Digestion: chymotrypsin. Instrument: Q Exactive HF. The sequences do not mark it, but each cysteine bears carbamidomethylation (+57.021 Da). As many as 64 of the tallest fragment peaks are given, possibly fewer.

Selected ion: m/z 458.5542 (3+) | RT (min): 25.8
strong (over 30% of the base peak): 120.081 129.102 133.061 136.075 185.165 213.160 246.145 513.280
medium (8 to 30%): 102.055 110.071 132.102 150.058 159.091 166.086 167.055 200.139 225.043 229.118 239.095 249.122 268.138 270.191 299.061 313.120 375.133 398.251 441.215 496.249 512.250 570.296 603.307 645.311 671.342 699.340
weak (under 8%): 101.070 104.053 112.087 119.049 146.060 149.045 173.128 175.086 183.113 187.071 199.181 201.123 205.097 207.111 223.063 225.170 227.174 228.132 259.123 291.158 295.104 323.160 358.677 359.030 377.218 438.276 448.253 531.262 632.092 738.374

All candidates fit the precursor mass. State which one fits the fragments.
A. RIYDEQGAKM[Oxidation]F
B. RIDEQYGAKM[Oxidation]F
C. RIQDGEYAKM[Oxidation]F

C - RIQDGEYAKM[Oxidation]F.

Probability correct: 0.99
Matched peaks: 166.086 [y1]; 313.120 [y2]; 441.215 [y3]; 512.250 [y4]; 270.191 [b2]; 398.251 [b3]; 513.280 [b4]; 570.296 [b5]; 699.340 [b6]; 249.122 [y2-CH4SO]; 377.218 [y3-CH4SO]; 448.253 [y4-CH4SO]; 496.249 [b4-NH3]; 671.342 [a6]; 101.070 [imm Q]; 102.055 [imm E]; 104.053 [imm M]; 112.087 [imm R-NH3]; 120.081 [imm F]; 136.075 [imm Y]